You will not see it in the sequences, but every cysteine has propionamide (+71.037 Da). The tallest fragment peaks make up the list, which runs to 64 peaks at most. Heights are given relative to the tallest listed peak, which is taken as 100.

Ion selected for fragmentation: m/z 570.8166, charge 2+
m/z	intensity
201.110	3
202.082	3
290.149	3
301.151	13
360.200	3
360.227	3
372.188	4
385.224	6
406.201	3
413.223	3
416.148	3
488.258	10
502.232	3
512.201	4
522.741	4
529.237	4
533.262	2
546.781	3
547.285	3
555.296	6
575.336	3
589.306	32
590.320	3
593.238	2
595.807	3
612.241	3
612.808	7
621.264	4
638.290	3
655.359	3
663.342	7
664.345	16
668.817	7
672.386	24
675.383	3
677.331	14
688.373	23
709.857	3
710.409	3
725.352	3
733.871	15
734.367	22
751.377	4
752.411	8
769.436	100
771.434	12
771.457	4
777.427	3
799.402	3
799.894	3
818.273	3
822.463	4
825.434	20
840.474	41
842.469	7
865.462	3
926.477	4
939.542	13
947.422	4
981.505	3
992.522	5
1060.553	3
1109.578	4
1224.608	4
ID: SNVAPPCILR
Estimated confidence: 0.99
PTMs: only the fixed ones
Theoretical neutral mass: 1139.6121 Da
Mass error: +5.7 ppm
Bond coverage: 5 of 9
Observed mass: 1139.619 Da
Cleavage: one end was not made by the enzyme
Order not fixed by the main ion series: S1-N2, C7-R10
Annotation: y4 at 575.34, y5 at 672.39, y6 at 769.44, y6 2+ at 385.22, y7 at 840.47, y8 at 939.54, b2 at 202.08, b3 at 301.15, b4 at 372.19, y5-NH3 at 655.36, y6-NH3 at 752.41

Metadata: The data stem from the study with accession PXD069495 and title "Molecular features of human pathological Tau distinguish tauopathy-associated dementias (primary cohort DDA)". Origin (species): Homo sapiens. Conditions of this sample: material: cerebral cortex; clinical group: Alzheimer disease; extract: sarkosyl-insoluble fraction. Peptides were generated by digestion with trypsin. Instrument: timsTOF Pro.